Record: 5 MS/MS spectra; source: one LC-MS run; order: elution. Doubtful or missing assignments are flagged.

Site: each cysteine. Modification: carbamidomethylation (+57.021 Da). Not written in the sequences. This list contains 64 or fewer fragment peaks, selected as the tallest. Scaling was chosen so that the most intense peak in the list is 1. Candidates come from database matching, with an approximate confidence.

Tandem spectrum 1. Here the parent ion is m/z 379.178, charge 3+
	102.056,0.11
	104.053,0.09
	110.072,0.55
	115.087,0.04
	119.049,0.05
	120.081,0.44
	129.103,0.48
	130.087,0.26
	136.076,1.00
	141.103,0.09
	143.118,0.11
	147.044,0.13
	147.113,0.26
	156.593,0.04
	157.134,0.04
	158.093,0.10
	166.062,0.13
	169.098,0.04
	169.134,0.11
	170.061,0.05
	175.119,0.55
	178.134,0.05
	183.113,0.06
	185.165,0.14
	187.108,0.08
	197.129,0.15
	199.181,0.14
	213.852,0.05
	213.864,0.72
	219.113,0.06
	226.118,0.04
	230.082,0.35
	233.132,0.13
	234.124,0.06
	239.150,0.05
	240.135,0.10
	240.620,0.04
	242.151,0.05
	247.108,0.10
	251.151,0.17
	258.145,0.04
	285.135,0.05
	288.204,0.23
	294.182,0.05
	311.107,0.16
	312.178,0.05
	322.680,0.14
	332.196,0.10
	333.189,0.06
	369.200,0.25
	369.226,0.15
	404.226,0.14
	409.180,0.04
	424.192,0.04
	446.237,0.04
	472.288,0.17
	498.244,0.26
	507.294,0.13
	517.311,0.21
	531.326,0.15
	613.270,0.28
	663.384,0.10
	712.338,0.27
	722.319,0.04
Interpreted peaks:
ion	m/z
immonium E	102.056
immonium M	104.053
immonium H	110.072
immonium Y	136.076
y2^2	156.593
y1-NH3	158.093
y1	175.119
y4-H2O^2	240.620
b2-CH4SO	247.108
b2	311.107
y2	312.178
y3	369.200
b3	424.192
y4	498.244
y5	613.270
y6	712.338
Candidates:
#1 YM(+15.99)IVDEGHR, 0.99
Modifications: oxidation on M2 | Molecular formula: C48H74N14O16S | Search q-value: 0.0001

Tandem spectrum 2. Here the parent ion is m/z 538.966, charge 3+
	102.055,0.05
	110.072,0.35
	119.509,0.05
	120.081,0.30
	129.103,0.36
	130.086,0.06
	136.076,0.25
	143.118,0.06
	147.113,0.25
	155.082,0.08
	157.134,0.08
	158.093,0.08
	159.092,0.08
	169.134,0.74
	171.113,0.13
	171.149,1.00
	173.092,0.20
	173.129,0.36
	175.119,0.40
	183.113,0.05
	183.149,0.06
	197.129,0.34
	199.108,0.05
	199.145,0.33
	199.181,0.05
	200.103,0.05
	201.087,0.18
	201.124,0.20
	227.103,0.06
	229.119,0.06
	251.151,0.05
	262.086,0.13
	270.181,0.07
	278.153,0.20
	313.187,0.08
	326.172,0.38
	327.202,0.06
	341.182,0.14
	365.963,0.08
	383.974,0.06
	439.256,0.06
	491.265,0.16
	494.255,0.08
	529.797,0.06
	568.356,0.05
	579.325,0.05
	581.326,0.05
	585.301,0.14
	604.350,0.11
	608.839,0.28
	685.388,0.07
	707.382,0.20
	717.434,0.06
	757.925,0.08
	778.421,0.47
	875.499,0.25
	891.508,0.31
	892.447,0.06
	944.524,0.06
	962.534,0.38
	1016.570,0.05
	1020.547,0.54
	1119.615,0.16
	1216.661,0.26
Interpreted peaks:
ion	m/z
immonium E	102.055
immonium F	120.081
y1-H2O	129.103
y1-NH3	130.086
y1	147.113
a2	171.149
b2	199.145
b3	270.181
internal LAQ	313.187
internal EPV	326.172
internal PVEL	439.256
y4	579.325
y10^2	608.839
y5	707.382
y6	778.421
y7	891.508
y8	1020.547
y9	1119.615
y10	1216.661
Candidates:
#1 VVAEPVELAQEFRK, 0.99
Modifications: none | Molecular formula: C73H119N19O22 | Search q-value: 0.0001

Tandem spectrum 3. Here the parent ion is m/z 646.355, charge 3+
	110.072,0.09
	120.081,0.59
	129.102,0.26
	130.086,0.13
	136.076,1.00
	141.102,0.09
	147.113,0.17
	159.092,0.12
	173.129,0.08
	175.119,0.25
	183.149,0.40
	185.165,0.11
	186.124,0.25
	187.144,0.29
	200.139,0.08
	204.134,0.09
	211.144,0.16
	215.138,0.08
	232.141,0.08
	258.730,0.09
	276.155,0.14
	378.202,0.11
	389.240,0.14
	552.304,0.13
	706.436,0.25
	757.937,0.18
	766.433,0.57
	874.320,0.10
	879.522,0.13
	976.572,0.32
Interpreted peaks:
ion	m/z
immonium H	110.072
immonium F	120.081
y1-H2O	129.102
y1-NH3	130.086
immonium Y	136.076
y1	147.113
internal PI-CO	183.149
internal IT-CO	187.144
internal PI	211.144
internal IT	215.138
y2	276.155
internal TLY	378.202
y3	389.240
y4	552.304
y6	766.433
y7	879.522
y8	976.572
Candidates:
#1 KHSQFIGYPITLYIEK, 0.30
#2 KHSQFIGYPITLYLEK, 0.30
#3 KHSQFLGYPITLYLEK, 0.30
Leucine and isoleucine cannot be told apart here.

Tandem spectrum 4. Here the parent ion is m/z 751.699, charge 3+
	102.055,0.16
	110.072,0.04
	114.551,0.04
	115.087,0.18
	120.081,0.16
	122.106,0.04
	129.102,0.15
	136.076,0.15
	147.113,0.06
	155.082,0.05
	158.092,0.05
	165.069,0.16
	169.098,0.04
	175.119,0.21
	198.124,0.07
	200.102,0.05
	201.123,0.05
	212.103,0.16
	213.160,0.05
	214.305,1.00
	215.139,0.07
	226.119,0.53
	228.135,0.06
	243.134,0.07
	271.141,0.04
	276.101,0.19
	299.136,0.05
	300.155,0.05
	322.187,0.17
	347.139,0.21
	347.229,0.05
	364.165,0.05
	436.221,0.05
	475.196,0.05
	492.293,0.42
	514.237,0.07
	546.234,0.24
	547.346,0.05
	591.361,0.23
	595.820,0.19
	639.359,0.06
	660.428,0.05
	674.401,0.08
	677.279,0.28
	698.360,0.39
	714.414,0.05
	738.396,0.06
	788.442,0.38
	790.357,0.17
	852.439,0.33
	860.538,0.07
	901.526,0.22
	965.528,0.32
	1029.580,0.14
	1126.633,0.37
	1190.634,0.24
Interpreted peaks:
ion	m/z
immonium E	102.055
immonium F	120.081
y1-NH3	158.092
y1	175.119
b2-CH4SO	212.103
internal AQA	271.141
b2	276.101
internal LEG	300.155
y2	322.187
b3	347.139
b4	475.196
y4	492.293
b5	546.234
y5	591.361
y10^2	595.820
y6-CH4SO	674.401
b6	677.279
y6	738.396
y7-CH4SO	788.442
b7	790.357
y7	852.439
y8-CH4SO	901.526
y8	965.528
y9-CH4SO	1029.580
y10-CH4SO	1126.633
y10	1190.634
Candidates:
#1 M(+15.99)QAQAMLEGSPQLNM(+15.99)VGLFR, 0.99
Modifications: oxidation on M1 and oxidation on M15 | Molecular formula: C95H157N27O30S3 | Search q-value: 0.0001 | From protein: Mitochondrial adenyl nucleotide antiporter SLC25A24 (SLC25A24, Q6NUK1) | Position in protein: 413-432

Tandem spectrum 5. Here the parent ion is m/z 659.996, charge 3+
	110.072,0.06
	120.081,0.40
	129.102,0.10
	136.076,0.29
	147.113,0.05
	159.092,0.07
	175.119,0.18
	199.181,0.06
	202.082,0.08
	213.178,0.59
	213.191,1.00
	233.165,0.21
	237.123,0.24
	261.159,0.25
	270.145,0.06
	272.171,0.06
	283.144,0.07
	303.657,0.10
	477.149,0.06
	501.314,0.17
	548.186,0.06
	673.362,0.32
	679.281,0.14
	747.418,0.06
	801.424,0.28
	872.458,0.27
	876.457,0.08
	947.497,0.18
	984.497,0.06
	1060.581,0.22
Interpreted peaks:
ion	m/z
y1	175.119
b4-H2O	477.149
y5	501.314
b5-H2O	548.186
y7	673.362
b6	679.281
y8	801.424
y9	872.458
Candidates:
#1 EM(+15.99)SMALLSNLAQGDALAAR, 0.50
#2 EMSM(+15.99)ALLSNLAQGDALAAR, 0.40
The fragments leave the site open.
From protein: AT-rich interactive domain-containing protein 1B (ARID1B, Q8NFD5) | Position in protein: 2199-2217

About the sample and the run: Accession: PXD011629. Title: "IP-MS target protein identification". Recorded for this sample: material: SDS-PAGE gel band of immunoprecipitate; treatment: immunoprecipitation with monoclonal antibody; extract: antibody pull-down, in-gel digest. Protein cleavage by trypsin. Which fragmentation method? HCD.